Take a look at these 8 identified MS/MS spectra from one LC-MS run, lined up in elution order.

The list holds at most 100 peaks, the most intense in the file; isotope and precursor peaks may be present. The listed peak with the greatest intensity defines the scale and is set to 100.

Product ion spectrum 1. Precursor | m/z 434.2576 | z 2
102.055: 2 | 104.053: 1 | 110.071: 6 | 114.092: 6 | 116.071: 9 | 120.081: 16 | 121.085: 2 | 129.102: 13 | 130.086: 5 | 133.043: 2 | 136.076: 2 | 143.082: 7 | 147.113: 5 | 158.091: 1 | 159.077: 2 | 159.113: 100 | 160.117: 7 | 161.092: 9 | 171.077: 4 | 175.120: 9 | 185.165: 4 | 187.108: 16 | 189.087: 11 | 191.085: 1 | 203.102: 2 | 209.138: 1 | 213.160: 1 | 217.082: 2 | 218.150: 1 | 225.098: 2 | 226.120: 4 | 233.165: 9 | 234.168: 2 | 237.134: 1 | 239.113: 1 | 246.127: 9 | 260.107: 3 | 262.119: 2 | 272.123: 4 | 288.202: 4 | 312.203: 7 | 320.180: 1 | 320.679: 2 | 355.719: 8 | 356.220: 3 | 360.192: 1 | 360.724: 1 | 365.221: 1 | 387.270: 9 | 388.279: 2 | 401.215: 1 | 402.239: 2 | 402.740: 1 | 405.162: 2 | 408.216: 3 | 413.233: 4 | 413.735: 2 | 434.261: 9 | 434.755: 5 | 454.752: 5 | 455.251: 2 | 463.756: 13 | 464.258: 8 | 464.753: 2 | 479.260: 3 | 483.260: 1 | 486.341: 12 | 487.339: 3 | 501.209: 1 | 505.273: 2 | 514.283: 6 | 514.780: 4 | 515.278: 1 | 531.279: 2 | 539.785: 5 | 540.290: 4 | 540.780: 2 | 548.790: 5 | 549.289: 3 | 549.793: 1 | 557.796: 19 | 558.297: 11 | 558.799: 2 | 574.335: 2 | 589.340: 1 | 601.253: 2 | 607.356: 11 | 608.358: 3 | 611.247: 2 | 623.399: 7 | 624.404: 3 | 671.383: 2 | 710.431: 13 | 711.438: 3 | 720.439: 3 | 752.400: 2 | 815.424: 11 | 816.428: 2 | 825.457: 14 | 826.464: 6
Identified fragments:
mz,ion
147.113,y1
218.150,y2
365.221,y3
479.260,y4
607.356,y5
720.439,y6
360.724,y6²⁺
129.102,y1-H2O
130.086,y1-NH3
233.165,a2
434.261,parent²⁺
120.081,imm F
121.085,imm F isotope
234.168,a2 isotope
608.358,y5 isotope
What it could be:
1) FIKNFAK (strong)
Probable second peptide in the scan: SVSTTDSHVVLR (3+), giving y1 175.120, b2 187.108, y2 288.202, y3 387.270, y4 486.341, y5 623.399, y6 710.431, y7 825.457

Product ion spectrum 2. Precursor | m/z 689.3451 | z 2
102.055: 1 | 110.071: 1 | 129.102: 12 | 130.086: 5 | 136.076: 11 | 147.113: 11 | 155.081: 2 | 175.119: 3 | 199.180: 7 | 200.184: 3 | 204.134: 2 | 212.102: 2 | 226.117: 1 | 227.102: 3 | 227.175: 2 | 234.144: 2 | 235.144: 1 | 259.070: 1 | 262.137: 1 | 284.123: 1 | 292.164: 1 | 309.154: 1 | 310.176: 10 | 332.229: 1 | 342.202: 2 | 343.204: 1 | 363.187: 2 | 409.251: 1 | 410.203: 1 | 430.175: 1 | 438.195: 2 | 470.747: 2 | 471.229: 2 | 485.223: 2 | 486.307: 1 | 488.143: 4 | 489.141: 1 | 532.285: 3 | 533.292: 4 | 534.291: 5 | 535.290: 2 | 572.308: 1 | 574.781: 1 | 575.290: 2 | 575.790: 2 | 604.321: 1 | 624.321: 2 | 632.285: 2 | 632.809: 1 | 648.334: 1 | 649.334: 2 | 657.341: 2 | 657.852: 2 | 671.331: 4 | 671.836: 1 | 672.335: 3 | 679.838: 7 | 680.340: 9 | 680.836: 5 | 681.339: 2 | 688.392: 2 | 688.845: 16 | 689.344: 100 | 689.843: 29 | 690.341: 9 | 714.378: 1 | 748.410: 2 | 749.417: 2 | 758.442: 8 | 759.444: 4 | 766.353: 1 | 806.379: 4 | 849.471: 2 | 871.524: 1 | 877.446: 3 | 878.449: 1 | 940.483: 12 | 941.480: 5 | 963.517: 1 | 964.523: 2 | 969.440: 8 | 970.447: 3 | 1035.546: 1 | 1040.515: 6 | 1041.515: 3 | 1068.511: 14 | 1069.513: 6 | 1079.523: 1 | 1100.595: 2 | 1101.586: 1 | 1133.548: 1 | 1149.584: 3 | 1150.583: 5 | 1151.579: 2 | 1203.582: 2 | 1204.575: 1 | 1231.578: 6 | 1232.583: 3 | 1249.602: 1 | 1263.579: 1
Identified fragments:
mz,ion
147.113,y1
310.176,y2
409.251,y3
572.308,y4
1249.602,y10
806.379,b8
969.440,b9
485.223,b9²⁺
1068.511,b10
1231.578,b11
129.102,y1-H2O
130.086,y1-NH3
292.164,y2-H2O
1040.515,a10
1203.582,a11
680.340,parent-H2O²⁺
689.344,parent²⁺
136.076,imm Y
680.836,parent-H2O²⁺ isotope
681.339,parent-H2O²⁺ 2nd isotope
689.843,parent²⁺ isotope
690.341,parent²⁺ 2nd isotope
970.447,b9 isotope
1041.515,a10 isotope
1069.513,b10 isotope
1232.583,b11 isotope
What it could be:
1) AGSGDRYVYVYK (very strong)

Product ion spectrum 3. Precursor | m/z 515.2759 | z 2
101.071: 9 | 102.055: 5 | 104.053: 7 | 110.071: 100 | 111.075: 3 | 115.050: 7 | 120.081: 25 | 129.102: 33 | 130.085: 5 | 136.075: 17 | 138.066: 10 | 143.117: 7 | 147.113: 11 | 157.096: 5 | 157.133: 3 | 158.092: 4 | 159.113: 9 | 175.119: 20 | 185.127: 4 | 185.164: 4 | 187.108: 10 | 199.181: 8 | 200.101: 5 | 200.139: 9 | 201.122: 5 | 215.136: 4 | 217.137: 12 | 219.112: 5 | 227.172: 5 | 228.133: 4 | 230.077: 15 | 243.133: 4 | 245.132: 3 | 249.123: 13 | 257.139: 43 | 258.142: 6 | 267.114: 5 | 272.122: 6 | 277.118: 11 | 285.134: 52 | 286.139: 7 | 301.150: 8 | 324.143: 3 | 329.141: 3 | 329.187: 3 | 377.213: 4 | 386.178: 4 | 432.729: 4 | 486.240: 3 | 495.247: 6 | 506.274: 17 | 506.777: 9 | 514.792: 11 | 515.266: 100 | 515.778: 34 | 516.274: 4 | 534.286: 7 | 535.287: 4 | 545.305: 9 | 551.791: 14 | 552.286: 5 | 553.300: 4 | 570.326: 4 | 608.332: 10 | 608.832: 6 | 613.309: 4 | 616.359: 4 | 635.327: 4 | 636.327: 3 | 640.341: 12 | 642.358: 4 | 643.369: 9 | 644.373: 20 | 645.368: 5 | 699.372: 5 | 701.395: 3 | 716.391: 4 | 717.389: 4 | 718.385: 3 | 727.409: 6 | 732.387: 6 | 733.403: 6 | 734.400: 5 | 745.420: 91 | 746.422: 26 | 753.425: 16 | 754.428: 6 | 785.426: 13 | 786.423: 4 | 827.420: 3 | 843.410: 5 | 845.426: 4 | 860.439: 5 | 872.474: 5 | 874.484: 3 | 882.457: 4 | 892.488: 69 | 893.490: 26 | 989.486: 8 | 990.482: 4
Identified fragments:
mz,ion
175.119,y1
545.305,y4
644.373,y5
745.420,y6
892.488,y7
285.134,b2
386.178,b3
613.309,b5
158.092,y1-NH3
727.409,y6-H2O
874.484,y7-H2O
257.139,a2
506.274,parent-H2O²⁺
200.139,VQ-CO internal
201.122,TV internal
228.133,VQ internal
243.133,LE internal
249.123,FT internal
101.071,imm Q
102.055,imm E
110.071,imm H
120.081,imm F
111.075,imm H isotope
258.142,a2 isotope
286.139,b2 isotope
506.777,parent-H2O²⁺ isotope
746.422,y6 isotope
893.490,y7 isotope
What it could be:
1) HFTVQLER (very strong)

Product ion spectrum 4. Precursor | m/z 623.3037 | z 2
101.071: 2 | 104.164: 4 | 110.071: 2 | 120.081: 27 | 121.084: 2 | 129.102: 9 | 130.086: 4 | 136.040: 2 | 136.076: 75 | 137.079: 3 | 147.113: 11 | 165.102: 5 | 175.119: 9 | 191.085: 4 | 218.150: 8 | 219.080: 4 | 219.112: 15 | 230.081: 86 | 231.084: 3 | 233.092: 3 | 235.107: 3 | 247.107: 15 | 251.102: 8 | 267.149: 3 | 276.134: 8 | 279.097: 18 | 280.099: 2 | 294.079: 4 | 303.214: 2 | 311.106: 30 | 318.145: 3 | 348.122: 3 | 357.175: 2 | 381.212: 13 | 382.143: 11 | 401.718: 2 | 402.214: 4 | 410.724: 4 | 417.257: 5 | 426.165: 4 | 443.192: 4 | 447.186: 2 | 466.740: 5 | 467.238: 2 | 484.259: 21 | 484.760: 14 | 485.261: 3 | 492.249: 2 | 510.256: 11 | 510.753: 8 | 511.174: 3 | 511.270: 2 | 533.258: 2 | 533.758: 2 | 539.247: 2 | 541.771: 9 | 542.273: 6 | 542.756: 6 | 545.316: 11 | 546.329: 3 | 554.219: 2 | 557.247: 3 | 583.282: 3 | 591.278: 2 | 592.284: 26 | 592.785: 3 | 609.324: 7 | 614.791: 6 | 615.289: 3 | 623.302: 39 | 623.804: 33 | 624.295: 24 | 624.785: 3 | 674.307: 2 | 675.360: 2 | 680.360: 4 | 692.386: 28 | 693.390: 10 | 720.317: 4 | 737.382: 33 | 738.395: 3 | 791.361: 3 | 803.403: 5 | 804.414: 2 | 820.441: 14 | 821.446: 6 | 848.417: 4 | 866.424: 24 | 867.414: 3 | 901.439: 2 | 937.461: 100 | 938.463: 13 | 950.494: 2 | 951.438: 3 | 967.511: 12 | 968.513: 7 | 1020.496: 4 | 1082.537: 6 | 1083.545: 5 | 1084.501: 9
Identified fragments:
mz,ion
175.119,y1
303.214,y2
417.257,y3
545.316,y4
692.386,y5
820.441,y6
410.724,y6²⁺
967.511,y7
484.259,y7²⁺
1082.537,y8
541.771,y8²⁺
279.097,b2
426.165,b3
554.219,b4
675.360,y5-NH3
402.214,y6-NH3²⁺
533.258,y8-NH3²⁺
251.102,a2
614.791,parent-NH3²⁺
623.302,parent²⁺
101.071,imm Q
120.081,imm F
136.076,imm Y
121.084,imm F isotope
137.079,imm Y isotope
280.099,b2 isotope
484.760,y7²⁺ isotope
485.261,y7²⁺ 2nd isotope
533.758,y8-NH3²⁺ isotope
542.273,y8²⁺ isotope
615.289,parent-NH3²⁺ isotope
623.804,parent²⁺ isotope
693.390,y5 isotope
821.446,y6 isotope
968.513,y7 isotope
1083.545,y8 isotope
What it could be:
1) YDFQFQNKR (very strong)
Probable second peptide in the scan: YM[Oxidation]AEGAVEYAK (2+), giving y1 147.113, y2 218.150, b2 311.106, y3 381.212, b3 382.143, y4 510.256, y5 609.324, y6 680.360, y7 737.382, y8 866.424, y9 937.461, y10 1084.501

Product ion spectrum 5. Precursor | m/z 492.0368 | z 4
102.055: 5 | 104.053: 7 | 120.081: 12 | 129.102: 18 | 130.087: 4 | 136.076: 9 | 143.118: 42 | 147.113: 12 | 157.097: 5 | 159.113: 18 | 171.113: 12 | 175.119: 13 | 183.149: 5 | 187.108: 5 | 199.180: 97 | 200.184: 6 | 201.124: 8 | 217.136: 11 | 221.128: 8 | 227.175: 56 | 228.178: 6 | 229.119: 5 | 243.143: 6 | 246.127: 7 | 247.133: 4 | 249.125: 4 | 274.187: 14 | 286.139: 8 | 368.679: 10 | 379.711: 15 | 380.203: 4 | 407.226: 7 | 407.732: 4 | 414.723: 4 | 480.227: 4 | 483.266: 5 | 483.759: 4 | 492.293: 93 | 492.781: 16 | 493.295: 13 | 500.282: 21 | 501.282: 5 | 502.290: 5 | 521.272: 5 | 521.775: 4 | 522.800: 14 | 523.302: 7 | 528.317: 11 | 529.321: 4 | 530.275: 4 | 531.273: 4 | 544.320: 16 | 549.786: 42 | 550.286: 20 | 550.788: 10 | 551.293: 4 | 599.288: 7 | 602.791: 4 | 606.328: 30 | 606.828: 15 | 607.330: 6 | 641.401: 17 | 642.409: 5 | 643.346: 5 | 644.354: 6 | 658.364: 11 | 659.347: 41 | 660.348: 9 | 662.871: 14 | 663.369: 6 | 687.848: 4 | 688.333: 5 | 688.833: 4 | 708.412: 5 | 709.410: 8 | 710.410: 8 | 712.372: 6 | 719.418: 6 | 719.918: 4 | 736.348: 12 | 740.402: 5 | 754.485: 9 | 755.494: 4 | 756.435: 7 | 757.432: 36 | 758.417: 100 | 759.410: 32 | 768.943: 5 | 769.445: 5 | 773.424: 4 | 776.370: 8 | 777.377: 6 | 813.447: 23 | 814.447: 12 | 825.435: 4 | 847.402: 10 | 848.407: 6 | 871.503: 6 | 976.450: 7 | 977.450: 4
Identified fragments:
mz,ion
175.119,y1
274.187,y2
500.282,y4
414.723,y7²⁺
521.272,y9²⁺
549.786,y10²⁺
606.328,y11²⁺
662.871,y12²⁺
719.418,y13²⁺
768.943,y14²⁺
187.108,b2
528.317,b5
641.401,b6
754.485,b7
159.113,a2
102.055,imm E
501.282,y4 isotope
521.775,y9²⁺ isotope
529.321,b5 isotope
550.286,y10²⁺ isotope
550.788,y10²⁺ 2nd isotope
551.293,y10²⁺ 3rd isotope
606.828,y11²⁺ isotope
607.330,y11²⁺ 2nd isotope
642.409,b6 isotope
663.369,y12²⁺ isotope
719.918,y13²⁺ isotope
755.494,b7 isotope
769.445,y14²⁺ isotope
What it could be:
1) SVNKVILIGNVGRDPEVR (very strong)

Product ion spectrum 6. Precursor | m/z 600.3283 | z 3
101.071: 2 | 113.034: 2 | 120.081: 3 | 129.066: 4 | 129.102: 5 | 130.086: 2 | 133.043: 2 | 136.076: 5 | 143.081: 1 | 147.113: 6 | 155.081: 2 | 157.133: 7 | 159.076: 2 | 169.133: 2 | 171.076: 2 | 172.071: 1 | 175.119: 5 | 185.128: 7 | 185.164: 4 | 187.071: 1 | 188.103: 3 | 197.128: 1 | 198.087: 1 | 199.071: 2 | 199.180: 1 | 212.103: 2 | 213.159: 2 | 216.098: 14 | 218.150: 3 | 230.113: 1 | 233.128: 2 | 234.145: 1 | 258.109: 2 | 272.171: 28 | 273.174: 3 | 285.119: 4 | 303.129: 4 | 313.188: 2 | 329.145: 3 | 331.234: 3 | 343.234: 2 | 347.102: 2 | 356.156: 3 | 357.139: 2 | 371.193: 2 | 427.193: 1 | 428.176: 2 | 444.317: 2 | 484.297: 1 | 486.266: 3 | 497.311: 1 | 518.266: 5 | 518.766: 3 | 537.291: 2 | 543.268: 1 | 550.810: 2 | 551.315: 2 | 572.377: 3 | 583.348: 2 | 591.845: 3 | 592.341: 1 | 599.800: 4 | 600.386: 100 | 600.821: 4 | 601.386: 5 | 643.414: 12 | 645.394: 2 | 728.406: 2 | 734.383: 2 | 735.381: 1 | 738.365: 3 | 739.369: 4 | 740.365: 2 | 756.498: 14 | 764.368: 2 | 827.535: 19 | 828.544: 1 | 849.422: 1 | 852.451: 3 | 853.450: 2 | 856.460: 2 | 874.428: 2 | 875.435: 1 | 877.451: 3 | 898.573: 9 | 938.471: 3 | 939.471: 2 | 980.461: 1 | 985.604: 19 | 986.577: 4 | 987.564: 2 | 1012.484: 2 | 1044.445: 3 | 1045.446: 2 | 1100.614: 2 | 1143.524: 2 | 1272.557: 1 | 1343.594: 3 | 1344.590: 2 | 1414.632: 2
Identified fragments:
mz,ion
147.113,y1
343.234,y3
728.406,y7
1100.614,y10
550.810,y10²⁺
216.098,b2
129.102,y1-H2O
130.086,y1-NH3
198.087,b2-H2O
199.071,b2-NH3
188.103,a2
101.071,imm Q
120.081,imm F
551.315,y10²⁺ isotope
What it could be:
1) NTQLEIPFKGNVDPVK (strong)
Probable second peptide in the scan: TNSAALAQILAK (2+), giving y2 218.150, b3 303.129, y3 331.234, y4 444.317, y5 572.377, y6 643.414, y7 756.498, y8 827.535, y9 898.573, y10 985.604

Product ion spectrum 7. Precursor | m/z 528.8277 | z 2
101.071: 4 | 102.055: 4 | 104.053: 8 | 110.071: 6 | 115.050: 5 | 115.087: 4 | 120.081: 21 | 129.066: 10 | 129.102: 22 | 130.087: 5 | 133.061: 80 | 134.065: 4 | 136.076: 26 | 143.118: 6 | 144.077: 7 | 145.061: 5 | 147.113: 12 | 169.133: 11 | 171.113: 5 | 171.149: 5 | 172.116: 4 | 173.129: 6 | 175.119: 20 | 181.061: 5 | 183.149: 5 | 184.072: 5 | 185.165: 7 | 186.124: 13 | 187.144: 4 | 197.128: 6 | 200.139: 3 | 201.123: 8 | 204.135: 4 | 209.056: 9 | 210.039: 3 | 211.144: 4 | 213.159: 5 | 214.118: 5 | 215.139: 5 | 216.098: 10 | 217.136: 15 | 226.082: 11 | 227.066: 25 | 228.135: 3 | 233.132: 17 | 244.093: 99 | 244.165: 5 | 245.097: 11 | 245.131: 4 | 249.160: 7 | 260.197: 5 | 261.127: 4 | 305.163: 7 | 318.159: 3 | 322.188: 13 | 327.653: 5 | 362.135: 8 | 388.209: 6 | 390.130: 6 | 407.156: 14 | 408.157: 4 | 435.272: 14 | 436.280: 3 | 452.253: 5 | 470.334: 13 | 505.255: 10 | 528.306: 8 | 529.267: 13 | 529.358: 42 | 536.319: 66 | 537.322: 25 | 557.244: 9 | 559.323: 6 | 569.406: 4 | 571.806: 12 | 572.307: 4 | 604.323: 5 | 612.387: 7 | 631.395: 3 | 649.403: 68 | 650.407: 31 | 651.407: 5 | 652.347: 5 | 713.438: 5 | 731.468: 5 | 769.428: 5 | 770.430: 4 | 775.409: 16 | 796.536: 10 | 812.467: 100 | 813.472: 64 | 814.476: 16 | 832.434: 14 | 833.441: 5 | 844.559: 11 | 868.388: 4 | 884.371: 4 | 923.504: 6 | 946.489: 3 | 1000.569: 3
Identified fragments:
mz,ion
147.113,y1
260.197,y2
470.334,y4
569.406,y5
796.536,y7
261.127,b2
129.102,y1-H2O
130.087,y1-NH3
197.128,b2-CH4SO
233.132,a2
104.053,imm M
What it could be:
1) M[Oxidation]INIVPILK (strong)
Probable second peptide in the scan: DQYLTIFR (2+), giving y1 175.119, b2 244.093, y2 322.188, b3 407.156, y3 435.272, y4 536.319, y5 649.403, y6 812.467

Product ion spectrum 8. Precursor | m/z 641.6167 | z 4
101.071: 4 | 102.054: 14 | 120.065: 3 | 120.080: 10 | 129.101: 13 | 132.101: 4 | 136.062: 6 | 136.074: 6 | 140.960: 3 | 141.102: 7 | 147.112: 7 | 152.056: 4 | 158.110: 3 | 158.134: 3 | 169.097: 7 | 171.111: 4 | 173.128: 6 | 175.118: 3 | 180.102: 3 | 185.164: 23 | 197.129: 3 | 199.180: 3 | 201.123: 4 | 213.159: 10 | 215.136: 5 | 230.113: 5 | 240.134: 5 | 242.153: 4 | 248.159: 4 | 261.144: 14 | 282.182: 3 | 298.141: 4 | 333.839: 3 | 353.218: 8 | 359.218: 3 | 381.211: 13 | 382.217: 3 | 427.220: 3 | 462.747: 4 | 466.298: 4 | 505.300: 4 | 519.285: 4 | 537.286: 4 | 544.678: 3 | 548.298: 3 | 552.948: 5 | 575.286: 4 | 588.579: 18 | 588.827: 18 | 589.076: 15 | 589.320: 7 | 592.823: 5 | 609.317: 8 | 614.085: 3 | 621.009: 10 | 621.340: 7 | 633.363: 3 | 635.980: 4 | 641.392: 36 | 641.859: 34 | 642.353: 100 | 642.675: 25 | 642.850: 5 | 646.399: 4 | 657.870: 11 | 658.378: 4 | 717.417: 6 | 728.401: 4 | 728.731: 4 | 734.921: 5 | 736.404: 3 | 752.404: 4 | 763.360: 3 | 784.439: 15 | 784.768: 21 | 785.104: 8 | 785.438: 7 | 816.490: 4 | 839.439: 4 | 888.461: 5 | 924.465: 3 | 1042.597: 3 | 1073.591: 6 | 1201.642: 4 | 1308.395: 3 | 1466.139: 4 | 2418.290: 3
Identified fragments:
mz,ion
175.118,y1
646.399,y5
717.417,y6
359.218,y6²⁺
816.490,y7
1073.591,y10
1201.642,y11
657.870,y12²⁺
728.401,y20³⁺
784.439,y22³⁺
588.579,y22⁴⁺
213.159,b2
592.823,y11-NH3²⁺
185.164,a2
101.071,imm Q
102.054,imm E
588.827,y22⁴⁺ isotope
589.076,y22⁴⁺ 2nd isotope
728.731,y20³⁺ isotope
784.768,y22³⁺ isotope
785.104,y22³⁺ 2nd isotope
785.438,y22³⁺ 3rd isotope
What it could be:
1) IVPAEVAKQEAILQADAVAEKITR (strong)

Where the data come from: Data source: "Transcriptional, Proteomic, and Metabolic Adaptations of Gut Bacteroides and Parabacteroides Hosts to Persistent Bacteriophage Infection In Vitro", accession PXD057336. The enzyme used for digestion was trypsin. The instrument in this experiment was Orbitrap Exploris 480; ions were fragmented by HCD.